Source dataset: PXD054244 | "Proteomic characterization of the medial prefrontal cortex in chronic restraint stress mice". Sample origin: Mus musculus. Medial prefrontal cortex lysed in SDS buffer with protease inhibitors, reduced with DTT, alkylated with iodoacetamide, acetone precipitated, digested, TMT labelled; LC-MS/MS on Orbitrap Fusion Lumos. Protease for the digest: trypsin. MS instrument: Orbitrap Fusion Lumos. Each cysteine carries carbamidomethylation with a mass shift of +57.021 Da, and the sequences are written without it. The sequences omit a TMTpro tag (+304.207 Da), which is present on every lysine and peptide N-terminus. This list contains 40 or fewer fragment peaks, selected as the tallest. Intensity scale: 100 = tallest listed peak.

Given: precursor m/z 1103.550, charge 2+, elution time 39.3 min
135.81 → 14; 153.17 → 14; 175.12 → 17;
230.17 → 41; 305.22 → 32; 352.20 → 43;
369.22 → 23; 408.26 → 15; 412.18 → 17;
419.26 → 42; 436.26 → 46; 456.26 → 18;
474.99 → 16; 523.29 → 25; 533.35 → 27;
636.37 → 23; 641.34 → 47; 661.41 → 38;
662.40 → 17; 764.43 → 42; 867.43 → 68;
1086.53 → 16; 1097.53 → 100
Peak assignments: 175.12 y1+; 305.22 intact tag; 352.20 y3-NH3+; 369.22 y3+; 408.26 a1+; 412.18 internal PEGQ; 436.26 b1+; 456.26 y4+; 523.29 b2+; 636.37 b3+; 641.34 y6+; 764.43 b4+; 867.43 y8+; 1097.53 y10+
Proposed sequence: MSLQVMDTEPEGQSPPR
Est. probability: 99%
Modifications: only the fixed ones | Chemical formula: C86[13C]7H153N23[15N]2O32S2 | Calculated monoisotopic mass: 2205.0730 Da | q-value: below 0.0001 | Protein match: Phospholipid phosphatase-related protein type 4 (Plppr4, Q7TME0) | Species: Mus musculus | Neutral mass: 2205.085 Da | Order not shown by the fragments: V5-D7, T8-E9, P10-E11, G12-Q13